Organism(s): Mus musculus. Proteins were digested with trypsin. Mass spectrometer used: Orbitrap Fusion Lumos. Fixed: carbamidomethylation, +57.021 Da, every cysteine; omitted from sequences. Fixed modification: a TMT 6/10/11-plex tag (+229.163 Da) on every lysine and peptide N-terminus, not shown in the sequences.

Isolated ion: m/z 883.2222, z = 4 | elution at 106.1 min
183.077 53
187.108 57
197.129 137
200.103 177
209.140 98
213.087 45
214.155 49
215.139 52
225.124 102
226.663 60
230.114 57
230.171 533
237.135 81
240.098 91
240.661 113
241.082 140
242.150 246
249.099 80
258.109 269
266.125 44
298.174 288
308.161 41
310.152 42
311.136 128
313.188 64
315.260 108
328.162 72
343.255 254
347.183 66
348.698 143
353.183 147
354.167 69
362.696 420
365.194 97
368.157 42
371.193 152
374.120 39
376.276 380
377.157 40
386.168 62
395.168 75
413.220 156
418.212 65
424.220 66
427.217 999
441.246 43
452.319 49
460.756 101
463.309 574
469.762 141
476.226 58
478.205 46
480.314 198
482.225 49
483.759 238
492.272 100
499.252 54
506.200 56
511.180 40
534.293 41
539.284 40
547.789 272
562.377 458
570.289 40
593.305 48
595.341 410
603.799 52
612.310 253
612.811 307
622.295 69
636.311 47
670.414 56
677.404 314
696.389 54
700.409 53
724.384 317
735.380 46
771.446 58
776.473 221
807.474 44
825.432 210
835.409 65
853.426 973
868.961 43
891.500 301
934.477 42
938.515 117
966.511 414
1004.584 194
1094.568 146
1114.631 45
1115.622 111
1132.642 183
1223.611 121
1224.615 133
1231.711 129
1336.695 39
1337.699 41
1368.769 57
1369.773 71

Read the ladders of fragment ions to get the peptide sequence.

The precursor has m/z 883.2222 and charge 4+, which gives a neutral mass of 3528.860 Da.

The y ladder begins at 19.018 (water plus a proton) and is read from the C-terminus:
y1 376.276: +357.258 = K(+229.16)
y2 463.309: +87.033 = S
y3 562.377: +99.068 = V
y4 677.404: +115.027 = D
y5 776.473: +99.069 = V
y6 891.500: +115.027 = D
y7 1004.584: +113.084 = L/I
y8 1132.642: +128.058 = Q
y9 1231.711: +99.069 = V
y10 1368.769: +137.058 = H
How far from the last y ion to MH+? 2161.10 = a gap that this step does not resolve

The b series goes from the N-terminus, and its starting value is a proton (1.007):
b1 343.255: +342.248 = L/I with the terminal +229.16
b2 480.314: +137.059 = H
b3 595.341: +115.027 = D
b4 724.384: +129.043 = E
b5 853.426: +129.042 = E
b6 966.511: +113.085 = L/I
b7 1094.568: +128.057 = Q
b8 1223.611: +129.043 = E
b9 1336.695: +113.084 = L/I

b 1336.695 plus y 1368.769 differs from the neutral mass plus two protons by 825.41 = a gap that this step does not resolve

That gives LHDEELQEL<825.41>HVQLDVDVSK; these steps do not settle the rest. Each L may be isoleucine.

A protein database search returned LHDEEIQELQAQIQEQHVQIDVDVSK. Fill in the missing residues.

825.41: QAQIQEQ, 825.398 by calculation
Whole peptide: calculated 3528.847 Da, measured 3528.860.

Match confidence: confident
Ion assignments:
- 376.276: y1
- 463.309: y2
- 562.377: y3
- 677.404: y4
- 776.473: y5
- 891.500: y6
- 1004.584: y7
- 1132.642: y8
- 1231.711: y9
- 1368.769: y10
- 343.255: b1
- 480.314: b2
- 240.661: b2++
- 595.341: b3
- 298.174: b3++
- 724.384: b4
- 362.696: b4++
- 853.426: b5
- 427.217: b5++
- 966.511: b6
- 483.759: b6++
- 1094.568: b7
- 547.789: b7++
- 1223.611: b8
- 612.310: b8++
- 1336.695: b9
- 1114.631: y8-H2O
- 1115.622: y8-NH3
- 868.961: y13-NH3++
- 835.409: b5-H2O
- 418.212: b5-H2O++
- 603.799: b8-NH3++
- 315.260: a1
- 452.319: a2
- 696.389: a4
- 825.432: a5
- 938.515: a6
- 187.108: int(VS)
- 200.103: int(QA)
- 209.140: int(HV-CO)
- 214.155: int(IQ-CO)
- 230.114: int(QE-CO)
- 237.135: int(HV)
- 240.098: int(QE-H2O)
- 242.150: int(IQ)
- 258.109: int(QE)
- 266.125: int(QH)
- 313.188: int(LQA)
- 328.162: int(QAQ)
- 353.183: int(EIQ-H2O)
- 365.194: int(QHV)
- 368.157: int(QEQ-H2O)
- 371.193: int(EIQ)
- 374.120: int(DEE)
- 377.157: int(EQH-H2O)
- 386.168: int(QEQ)
- 395.168: int(EQH)
- 441.246: int(LQAQ)
- 499.252: int(QELQ)
- 511.180: int(HDEE)
- 230.171: tag ion
- 612.811: b8++ isotope
- 1224.615: b8 isotope
- 1337.699: b9 isotope
- 1369.773: y10 isotope